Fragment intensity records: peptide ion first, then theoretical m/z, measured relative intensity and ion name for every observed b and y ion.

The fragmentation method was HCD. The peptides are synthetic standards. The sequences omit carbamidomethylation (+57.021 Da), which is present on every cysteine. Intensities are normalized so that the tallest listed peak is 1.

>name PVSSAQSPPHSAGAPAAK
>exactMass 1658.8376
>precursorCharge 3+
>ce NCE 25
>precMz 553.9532
{147.113, 0.04} y_1
{197.128, 0.37} b_2
{218.150, 0.02} y_2
{284.160, 0.08} b_3
{371.193, 0.02} b_4
{386.240, 0.04} y_4
{405.217, 0.01} y_9++
{442.230, 0.03} b_5
{453.743, 0.01} y_10++
{457.277, 0.01} y_5
{494.746, 0.05} b_10++
{502.270, 0.20} y_11++
{514.298, 0.03} y_6
{538.262, 0.03} b_11++
{545.786, 0.12} y_12++
{570.288, 0.03} b_6
{573.781, 0.01} b_12++
{585.336, 0.03} y_7
{602.291, 0.01} b_13++
{609.815, 0.06} y_13++
{637.810, 0.02} b_14++
{645.333, 0.08} y_14++
{657.320, 0.03} b_7
{672.367, 0.06} y_8
{686.336, 0.01} b_15++
{688.849, 0.12} y_15++
{721.855, 0.02} b_16++
{732.365, 1.00} y_16++
{754.373, 0.01} b_8
{757.373, 0.02} b_17++
{781.900, 0.12} y_17++
{809.426, 0.01} y_9
{906.479, 0.02} y_10
{1003.532, 0.05} y_11
{1090.564, 0.02} y_12
$$$$

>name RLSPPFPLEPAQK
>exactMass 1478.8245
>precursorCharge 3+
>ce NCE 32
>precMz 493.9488
{147.113, 0.07} y_1
{179.116, 0.02} b_3++
{222.134, 0.01} y_4++
{227.642, 0.54} b_4++
{270.192, 0.04} b_2
{275.171, 0.08} y_2
{276.169, 0.16} b_5++
{346.208, 0.06} y_3
{349.703, 0.01} b_6++
{357.224, 0.86} b_3
{391.724, 0.62} y_7++
{398.229, 0.06} b_7++
{443.261, 1.00} y_4
{454.277, 0.31} b_4
{454.771, 0.01} b_8++
{551.330, 0.02} b_5
{562.311, 0.01} y_10++
{572.304, 0.24} y_5
{667.367, 0.01} b_12++
{685.388, 0.25} y_6
{698.398, 0.81} b_6
{782.441, 0.80} y_7
{908.535, 0.01} b_8
{929.509, 0.03} y_8
{1026.562, 0.01} y_9
{1037.578, 0.01} b_9
$$$$

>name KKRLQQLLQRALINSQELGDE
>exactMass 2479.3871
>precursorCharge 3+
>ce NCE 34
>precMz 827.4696
{129.102, 0.21} b_2++
{148.060, 0.99} y_1
{257.197, 0.02} b_2
{263.087, 0.61} y_2
{320.109, 0.28} y_3
{327.724, 0.01} b_5++
{391.753, 0.04} b_6++
{413.298, 0.05} b_3
{433.193, 0.24} y_4
{448.295, 0.13} b_7++
{504.837, 0.09} b_8++
{526.382, 0.02} b_4
{562.235, 0.03} y_5
{568.867, 0.02} b_9++
{646.917, 0.12} b_10++
{654.441, 0.02} b_5
{682.436, 0.11} b_11++
{738.978, 0.38} b_12++
{795.520, 0.40} b_13++
{852.541, 0.52} b_14++
{895.584, 0.04} b_7
{896.057, 0.19} b_15++
{960.087, 0.39} b_16++
{1024.608, 1.00} b_17++
{1081.150, 0.10} b_18++
{1109.661, 0.10} b_19++
$$$$

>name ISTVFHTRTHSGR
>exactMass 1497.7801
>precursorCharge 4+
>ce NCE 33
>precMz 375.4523
{175.119, 0.07} y_1
{201.123, 0.06} b_2
{228.619, 0.01} y_4++
{232.140, 0.02} y_2
{279.143, 0.01} y_5++
{317.834, 0.13} y_8+++
{319.172, 0.05} y_3
{357.194, 0.03} y_6++
{366.857, 0.10} y_9+++
{394.212, 0.01} b_10+++
{399.879, 0.05} y_10+++
{407.718, 0.26} y_7++
{433.562, 0.02} y_11+++
{456.231, 0.04} y_4
{462.573, 0.02} y_12+++
{476.247, 0.48} y_8++
{549.781, 1.00} y_9++
{557.279, 0.06} y_5
{590.815, 0.08} b_10++
{599.315, 0.53} y_10++
{649.839, 0.06} y_11++
$$$$

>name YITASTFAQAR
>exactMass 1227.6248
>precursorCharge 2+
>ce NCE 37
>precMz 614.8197
{175.119, 0.17} y_1
{246.156, 0.05} y_2
{277.155, 0.24} b_2
{296.664, 0.01} y_5++
{374.215, 0.06} y_3
{378.202, 0.07} b_3
{445.252, 0.16} y_4
{449.239, 0.01} b_4
{592.320, 0.20} y_5
{693.368, 0.20} y_6
{780.400, 0.49} y_7
{851.437, 0.33} y_8
{952.485, 1.00} y_9
{1065.569, 0.04} y_10
$$$$

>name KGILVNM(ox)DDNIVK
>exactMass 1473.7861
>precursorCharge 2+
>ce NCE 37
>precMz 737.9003
{147.113, 1.00} y_1
{186.124, 0.31} b_2
{246.181, 0.93} y_2
{299.208, 0.86} b_3
{359.265, 0.13} y_3
{386.723, 0.04} b_7++
{412.292, 0.77} b_4
{444.236, 0.01} b_8++
{473.308, 0.38} y_4
{501.750, 0.03} b_9++
{511.360, 0.82} b_5
{558.771, 0.06} b_10++
{588.335, 0.29} y_5
{615.313, 0.05} b_11++
{625.403, 0.17} b_6
{703.362, 0.14} y_6
{772.439, 0.07} b_7
{850.398, 0.09} y_7
{887.466, 0.08} b_8
{964.440, 0.22} y_8
{1002.492, 0.23} b_9
{1063.509, 0.15} y_9
{1116.535, 0.59} b_10
{1176.593, 0.07} y_10
{1229.620, 0.14} b_11
{1289.677, 0.01} y_11
{1328.688, 0.01} b_12
{1346.698, 0.04} y_12
$$$$

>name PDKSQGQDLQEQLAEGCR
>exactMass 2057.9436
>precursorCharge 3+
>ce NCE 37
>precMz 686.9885
{175.119, 0.16} y_1
{213.087, 0.12} b_2
{307.151, 0.02} b_6++
{335.150, 0.04} y_2
{341.182, 0.16} b_3
{392.171, 0.52} y_3
{428.214, 0.08} b_4
{428.693, 0.25} b_8++
{485.235, 0.05} b_9++
{521.214, 0.36} y_4
{549.265, 0.03} b_10++
{556.273, 0.09} b_5
{592.251, 1.00} y_5
{613.294, 0.06} b_6
{613.786, 0.05} b_11++
{677.815, 0.01} b_12++
{705.335, 0.66} y_6
{741.353, 0.11} b_7
{816.376, 0.21} y_14++
{833.393, 0.37} y_7
{834.397, 0.07} b_15++
{856.380, 0.18} b_8
{962.436, 0.44} y_8
{969.464, 0.11} b_9
{1090.495, 0.16} y_9
{1097.522, 0.04} b_10
{1203.579, 0.03} y_10
{1226.565, 0.03} b_11
{1318.606, 0.02} y_11
{1354.623, 0.01} b_12
$$$$